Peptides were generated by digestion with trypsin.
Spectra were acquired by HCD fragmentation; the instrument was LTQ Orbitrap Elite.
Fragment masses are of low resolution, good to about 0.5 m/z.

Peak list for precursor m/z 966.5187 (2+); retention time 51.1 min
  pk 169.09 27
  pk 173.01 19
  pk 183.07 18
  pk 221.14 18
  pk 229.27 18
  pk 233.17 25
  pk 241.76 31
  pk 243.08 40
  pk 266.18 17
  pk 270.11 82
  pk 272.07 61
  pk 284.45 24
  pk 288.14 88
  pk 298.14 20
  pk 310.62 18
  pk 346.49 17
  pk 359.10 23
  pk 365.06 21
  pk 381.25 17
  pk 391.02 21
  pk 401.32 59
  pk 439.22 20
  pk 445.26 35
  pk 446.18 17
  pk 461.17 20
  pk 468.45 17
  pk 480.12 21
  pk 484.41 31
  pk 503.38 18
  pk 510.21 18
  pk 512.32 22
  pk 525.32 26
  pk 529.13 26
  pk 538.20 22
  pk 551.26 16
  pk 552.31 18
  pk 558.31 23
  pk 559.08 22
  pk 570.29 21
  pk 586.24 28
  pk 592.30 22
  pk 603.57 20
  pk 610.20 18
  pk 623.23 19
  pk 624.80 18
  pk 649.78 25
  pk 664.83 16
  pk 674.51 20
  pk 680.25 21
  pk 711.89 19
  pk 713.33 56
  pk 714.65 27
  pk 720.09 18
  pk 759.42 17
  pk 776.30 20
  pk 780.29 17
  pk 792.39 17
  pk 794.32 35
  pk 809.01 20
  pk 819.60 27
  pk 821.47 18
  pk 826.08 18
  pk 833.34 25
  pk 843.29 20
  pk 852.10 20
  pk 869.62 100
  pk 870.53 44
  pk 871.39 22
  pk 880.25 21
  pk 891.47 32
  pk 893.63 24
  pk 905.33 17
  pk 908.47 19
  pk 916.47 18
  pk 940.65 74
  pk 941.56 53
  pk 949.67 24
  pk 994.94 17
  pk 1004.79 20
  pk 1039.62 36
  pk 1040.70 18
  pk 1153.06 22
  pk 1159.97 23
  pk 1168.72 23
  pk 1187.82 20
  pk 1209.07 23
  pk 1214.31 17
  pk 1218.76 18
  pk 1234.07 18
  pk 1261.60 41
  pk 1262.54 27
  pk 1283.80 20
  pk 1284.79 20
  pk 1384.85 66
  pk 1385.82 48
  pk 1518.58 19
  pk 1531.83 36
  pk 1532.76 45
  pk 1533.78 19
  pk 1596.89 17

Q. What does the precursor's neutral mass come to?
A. Taking the proton mass 1.00728 off the m/z and then multiplying by 2 gives 1931.023 Da.

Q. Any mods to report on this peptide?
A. No modifications to list.

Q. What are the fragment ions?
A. b3-H2O at 270.11, b3 at 288.14, b4 at 401.32, y4 at 445.26, y5 at 558.31, y8 at 869.62, y8 isotope at 870.53, b8 at 893.63, y9 at 940.65, y9 isotope at 941.56, y10 at 1039.62, y10 isotope at 1040.70, y11 at 1168.72, y12 at 1283.80, y12 isotope at 1284.79, y13 at 1384.85, y13 isotope at 1385.82, y14 at 1531.83

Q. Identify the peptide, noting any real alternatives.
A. SSLIFTDEVAPVDILGQK (prob. 99%)